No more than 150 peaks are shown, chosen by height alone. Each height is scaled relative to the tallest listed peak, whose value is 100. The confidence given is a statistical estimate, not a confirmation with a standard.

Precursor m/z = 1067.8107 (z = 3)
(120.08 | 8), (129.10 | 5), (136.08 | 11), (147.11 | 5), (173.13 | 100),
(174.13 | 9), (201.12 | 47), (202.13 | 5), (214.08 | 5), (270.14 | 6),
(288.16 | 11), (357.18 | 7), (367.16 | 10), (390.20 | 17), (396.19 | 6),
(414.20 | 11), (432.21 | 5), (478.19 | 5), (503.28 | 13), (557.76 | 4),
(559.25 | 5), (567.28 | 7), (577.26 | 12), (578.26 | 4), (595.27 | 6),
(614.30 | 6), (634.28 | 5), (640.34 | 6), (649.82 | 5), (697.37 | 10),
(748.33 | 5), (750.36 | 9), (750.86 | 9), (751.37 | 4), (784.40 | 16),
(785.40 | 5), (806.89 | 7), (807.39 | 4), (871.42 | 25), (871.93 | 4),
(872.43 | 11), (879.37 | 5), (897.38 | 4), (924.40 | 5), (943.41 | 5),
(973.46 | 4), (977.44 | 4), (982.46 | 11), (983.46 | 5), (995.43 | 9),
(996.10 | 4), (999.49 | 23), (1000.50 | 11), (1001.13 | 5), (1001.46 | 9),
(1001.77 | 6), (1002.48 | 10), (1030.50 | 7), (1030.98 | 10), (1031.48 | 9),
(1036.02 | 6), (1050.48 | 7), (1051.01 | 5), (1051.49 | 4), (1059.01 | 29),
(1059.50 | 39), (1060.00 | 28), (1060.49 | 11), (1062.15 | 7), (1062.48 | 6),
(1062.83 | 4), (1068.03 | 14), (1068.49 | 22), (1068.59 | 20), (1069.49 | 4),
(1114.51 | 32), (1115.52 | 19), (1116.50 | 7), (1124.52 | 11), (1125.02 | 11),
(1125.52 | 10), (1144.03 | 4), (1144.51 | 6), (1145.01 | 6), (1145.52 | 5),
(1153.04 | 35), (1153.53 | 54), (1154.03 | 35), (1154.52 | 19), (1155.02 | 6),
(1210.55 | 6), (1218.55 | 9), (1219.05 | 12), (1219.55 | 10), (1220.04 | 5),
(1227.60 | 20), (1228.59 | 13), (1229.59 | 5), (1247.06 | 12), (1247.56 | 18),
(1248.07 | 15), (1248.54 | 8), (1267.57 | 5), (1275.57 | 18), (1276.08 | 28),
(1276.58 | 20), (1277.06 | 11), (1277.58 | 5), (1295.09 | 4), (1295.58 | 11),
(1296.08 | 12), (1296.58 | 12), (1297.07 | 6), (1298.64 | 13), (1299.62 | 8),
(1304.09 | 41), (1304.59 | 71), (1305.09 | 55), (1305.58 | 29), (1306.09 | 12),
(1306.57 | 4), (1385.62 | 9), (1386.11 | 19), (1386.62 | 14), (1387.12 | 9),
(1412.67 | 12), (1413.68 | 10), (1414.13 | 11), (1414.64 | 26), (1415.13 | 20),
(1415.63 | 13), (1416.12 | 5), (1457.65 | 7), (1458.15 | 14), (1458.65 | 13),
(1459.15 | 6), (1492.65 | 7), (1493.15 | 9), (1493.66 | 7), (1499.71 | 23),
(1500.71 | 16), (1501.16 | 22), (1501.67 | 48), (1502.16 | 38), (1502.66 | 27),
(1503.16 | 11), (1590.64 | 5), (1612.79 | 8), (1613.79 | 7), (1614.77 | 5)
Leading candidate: TVSSGYGGGMGMGGGGFELSNALDQSSGHLNEK - very high
Calculated monoisotopic mass: 3200.4139 Da; Precursor error: -1.1 ppm; Bond coverage: 27 of 32; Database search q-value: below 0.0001; Measured neutral mass: 3200.410 Da
Peak labels: 147.11 is y1, 390.20 is y3, 503.28 is y4, 640.34 is y5, 697.37 is y6, 784.40 is y7, 871.42 is y8, 999.49 is y9, 1114.51 is y10, 557.76 is y10^2, 1227.60 is y11, 614.30 is y11^2, 1298.64 is y12, 649.82 is y12^2, 1412.67 is y13, 1499.71 is y14, 750.36 is y14^2, 1612.79 is y15, 806.89 is y15^2, 973.46 is y18^2, 1030.50 is y20^2, 1059.01 is y21^2, 1124.52 is y22^2, 1153.04 is y23^2, 1218.55 is y24^2, 1247.06 is y25^2, 1275.57 is y26^2, 1304.09 is y27^2, 1385.62 is y28^2, 1414.13 is y29^2, 1457.65 is y30^2, 1501.16 is y31^2, 201.12 is b2, 288.16 is b3, 432.21 is b5, 595.27 is b6, 897.38 is b10, 129.10 is y1-H2O, 982.46 is y9-NH3, 1050.48 is y21-NH3^2, 1144.03 is y23-H2O^2, 1144.51 is y23-NH3^2, 1295.09 is y27-H2O^2, 1295.58 is y27-NH3^2, 1492.65 is y31-NH3^2, 270.14 is b3-H2O, 357.18 is b4-H2O, 414.20 is b5-H2O, 577.26 is b6-H2O, 634.28 is b7-H2O, 748.33 is b9-H2O, 879.37 is b10-H2O, 173.13 is a2, 567.28 is a6, 120.08 is immonium F, 136.08 is immonium Y, 174.13 is a2 iso1, 202.13 is b2 iso1, 578.26 is b6-H2O iso1, 750.86 is y14^2 iso1, 751.37 is y14^2 iso2, 785.40 is y7 iso1, 807.39 is y15^2 iso1, 872.43 is y8 iso1, 983.46 is y9-NH3 iso1, 1000.50 is y9 iso1, 1059.50 is y21^2 iso1, 1060.00 is y21^2 iso2, 1115.52 is y10 iso1, 1125.02 is y22^2 iso1, 1125.52 is y22^2 iso2, 1145.01 is y23-NH3^2 iso1, 1145.52 is y23-NH3^2 iso2, 1153.53 is y23^2 iso1, 1154.03 is y23^2 iso2, 1154.52 is y23^2 iso3, 1219.05 is y24^2 iso1, 1219.55 is y24^2 iso2, 1220.04 is y24^2 iso3, 1228.59 is y11 iso1, 1229.59 is y11 iso2, 1247.56 is y25^2 iso1, 1248.07 is y25^2 iso2, 1276.08 is y26^2 iso1, 1276.58 is y26^2 iso2, 1296.08 is y27-NH3^2 iso1, 1296.58 is y27-NH3^2 iso2, 1304.59 is y27^2 iso1, 1305.09 is y27^2 iso2, 1305.58 is y27^2 iso3, 1386.11 is y28^2 iso1, 1386.62 is y28^2 iso2, 1387.12 is y28^2 iso3, 1413.68 is y13 iso1, 1414.64 is y29^2 iso1, 1415.13 is y29^2 iso2, 1415.63 is y29^2 iso3, 1458.15 is y30^2 iso1, 1458.65 is y30^2 iso2, 1459.15 is y30^2 iso3, 1493.15 is y31-NH3^2 iso1, 1493.66 is y31-NH3^2 iso2, 1500.71 is y14 iso1, 1501.67 is y31^2 iso1, 1502.16 is y31^2 iso2, 1502.66 is y31^2 iso3, 1613.79 is y15 iso1

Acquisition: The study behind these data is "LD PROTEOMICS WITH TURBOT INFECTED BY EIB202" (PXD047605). The analysed material came from Scophthalmus maximus. Cleavage enzyme: trypsin. Instrument: Q Exactive HF (fragmentation by HCD).